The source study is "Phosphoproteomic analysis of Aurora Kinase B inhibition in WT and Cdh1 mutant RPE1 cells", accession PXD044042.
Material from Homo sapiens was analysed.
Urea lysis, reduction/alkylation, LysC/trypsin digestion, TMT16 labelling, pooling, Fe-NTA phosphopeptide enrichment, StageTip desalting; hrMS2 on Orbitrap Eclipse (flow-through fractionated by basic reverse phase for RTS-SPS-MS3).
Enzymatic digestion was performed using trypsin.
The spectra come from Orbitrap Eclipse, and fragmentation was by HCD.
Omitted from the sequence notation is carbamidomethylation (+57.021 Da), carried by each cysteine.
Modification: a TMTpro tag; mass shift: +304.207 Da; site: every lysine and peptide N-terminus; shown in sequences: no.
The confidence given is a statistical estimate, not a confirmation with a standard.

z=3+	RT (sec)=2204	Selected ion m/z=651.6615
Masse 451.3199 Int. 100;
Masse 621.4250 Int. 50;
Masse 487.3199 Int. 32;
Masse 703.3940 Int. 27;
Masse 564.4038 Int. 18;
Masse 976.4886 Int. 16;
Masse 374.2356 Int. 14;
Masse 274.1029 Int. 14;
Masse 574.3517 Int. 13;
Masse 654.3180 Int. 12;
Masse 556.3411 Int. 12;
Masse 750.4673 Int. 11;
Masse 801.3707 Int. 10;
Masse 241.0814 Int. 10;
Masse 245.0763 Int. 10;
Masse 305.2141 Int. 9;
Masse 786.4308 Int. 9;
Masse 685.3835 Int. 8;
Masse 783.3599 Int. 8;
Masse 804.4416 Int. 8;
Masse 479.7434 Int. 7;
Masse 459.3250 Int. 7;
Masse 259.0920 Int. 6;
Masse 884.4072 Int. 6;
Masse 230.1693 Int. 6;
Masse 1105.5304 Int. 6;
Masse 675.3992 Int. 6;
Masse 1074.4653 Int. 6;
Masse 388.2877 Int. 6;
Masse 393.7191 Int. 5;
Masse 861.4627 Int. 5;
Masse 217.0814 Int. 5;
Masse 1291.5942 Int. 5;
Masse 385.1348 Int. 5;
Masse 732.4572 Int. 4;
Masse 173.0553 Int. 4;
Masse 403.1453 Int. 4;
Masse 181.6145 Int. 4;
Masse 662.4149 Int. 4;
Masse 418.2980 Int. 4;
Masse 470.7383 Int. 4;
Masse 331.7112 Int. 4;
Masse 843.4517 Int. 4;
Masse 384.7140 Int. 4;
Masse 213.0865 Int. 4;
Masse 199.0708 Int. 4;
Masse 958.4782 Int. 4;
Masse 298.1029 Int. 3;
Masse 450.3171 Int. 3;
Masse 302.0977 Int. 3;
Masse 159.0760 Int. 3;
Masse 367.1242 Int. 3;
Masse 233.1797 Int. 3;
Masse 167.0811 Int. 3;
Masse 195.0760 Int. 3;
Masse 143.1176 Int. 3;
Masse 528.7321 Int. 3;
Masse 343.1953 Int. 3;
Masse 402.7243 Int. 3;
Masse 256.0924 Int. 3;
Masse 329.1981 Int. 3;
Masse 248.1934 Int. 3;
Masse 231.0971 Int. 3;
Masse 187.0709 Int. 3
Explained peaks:
m/z 451.32: y1 +K
m/z 564.40: y2 +L
m/z 621.43: y3 +G
m/z 750.47: y4 +E
m/z 801.37: b4
m/z 1074.47: b7 +TGD
m/z 732.46: y4-H2O
m/z 487.32: b2-H3PO4
m/z 574.35: b3-H3PO4
m/z 654.32: b3-H2O
m/z 703.39: b4-H3PO4
m/z 783.36: b4-H2O
m/z 804.44: b5-H3PO4
m/z 884.41: b5-H2O
m/z 861.46: b6-H3PO4
m/z 976.49: b7-H3PO4
m/z 1105.53: b8-H3PO4
m/z 1291.59: b10-H3PO4
m/z 159.08: int(TG)
m/z 173.06: int(GD)
m/z 187.07: int(EG)
m/z 199.07: int(SE-H2O)
m/z 213.09: int(ET-H2O)
m/z 217.08: int(SE)
m/z 231.10: int(ET)
m/z 241.08: int(EE-H2O)
m/z 245.08: int(DE)
m/z 256.09: int(TGD-H2O)
m/z 259.09: int(EE)
m/z 274.10: int(TGD)
m/z 302.10: int(GDE)
m/z 403.15: int(ETGD)
m/z 305.21: tag ion
Proposed sequence: S(ph)ISETGDEEGLK [almost certain]
Mods: phosphorylation on S1 | Formula: C67[13C]14H136N15[15N]4O33P | Precursor mass error: -0.5 ppm | Intensity explained: 73% | Backbone bonds with an ion: 6 of 11 | Protein: Bromodomain and PHD finger-containing protein 3 (BRPF3, Q9ULD4) | Protein's organism: Homo sapiens | Measured neutral mass: 1951.963 Da | Order not fixed by the main ion series: S1-E4, T5-D7